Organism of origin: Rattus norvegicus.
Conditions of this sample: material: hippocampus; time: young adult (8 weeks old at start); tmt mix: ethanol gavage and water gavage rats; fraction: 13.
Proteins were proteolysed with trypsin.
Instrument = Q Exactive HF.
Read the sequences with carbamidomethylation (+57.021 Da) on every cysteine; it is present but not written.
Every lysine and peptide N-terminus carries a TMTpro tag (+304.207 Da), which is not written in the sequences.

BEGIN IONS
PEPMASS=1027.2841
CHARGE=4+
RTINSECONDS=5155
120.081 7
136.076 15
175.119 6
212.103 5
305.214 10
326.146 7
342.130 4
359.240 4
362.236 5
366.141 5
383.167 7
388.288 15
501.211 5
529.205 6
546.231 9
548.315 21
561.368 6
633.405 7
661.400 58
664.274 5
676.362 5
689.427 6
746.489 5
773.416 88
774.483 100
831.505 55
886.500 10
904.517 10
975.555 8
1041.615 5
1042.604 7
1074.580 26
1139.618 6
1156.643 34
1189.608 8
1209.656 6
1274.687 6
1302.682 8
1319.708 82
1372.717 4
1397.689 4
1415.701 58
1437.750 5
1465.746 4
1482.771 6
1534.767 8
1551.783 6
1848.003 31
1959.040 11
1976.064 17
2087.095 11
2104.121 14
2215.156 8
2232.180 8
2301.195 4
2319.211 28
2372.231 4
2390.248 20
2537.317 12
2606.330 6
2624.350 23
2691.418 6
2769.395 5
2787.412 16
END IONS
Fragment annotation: 175.119 y1, 359.240 y3, 676.362 y6, 773.416 y7, 886.500 y8, 1074.580 y10, 1189.608 y11, 1415.701 y13, 1848.003 y14, 1976.064 y15, 2104.121 y16, 2232.180 y17, 2319.211 y18, 2390.248 y19, 2537.317 y20, 2624.350 y21, 2787.412 y22, 362.236 b1, 548.315 b2, 661.400 b3, 774.483 b4, 831.505 b5, 1042.604 b7, 1156.643 b8, 1319.708 b9, 1482.771 b10, 2691.418 b18, 1397.689 y13-18, 1959.040 y15-17, 2087.095 y16-17, 2215.156 y17-17, 2301.195 y18-18, 2372.231 y19-18, 2606.330 y21-18, 2769.395 y22-18, 1139.618 b8-17, 1302.682 b9-17, 1465.746 b10-17, 1551.783 b11-18, 633.405 a3, 746.489 a4, 212.103 internal-PN, 326.146 internal-PNN, 342.130 internal-PED, 383.167 internal-GPNN, 561.368 internal-QK, 689.427 internal-QQK, 120.081 immonium F, 136.076 immonium Y, 305.214 whole tag
What it could be:
  GWLLGPNNYYSFASQQQKPEDSTIPSTELAR - 99%
Modifications: only the fixed ones; Formula: C172[13C]14H283N43[15N]4O57; Calculated mass: 4105.1042 Da; Mass error: +0.8 ppm; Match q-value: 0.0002; Protein: 26S proteasome non-ATPase regulatory subunit 8 (Psmd8, F1LMQ3); Order not fixed by the main ion series: P6-N7, P19-E20, S22-T23, S26-E28, L29-A30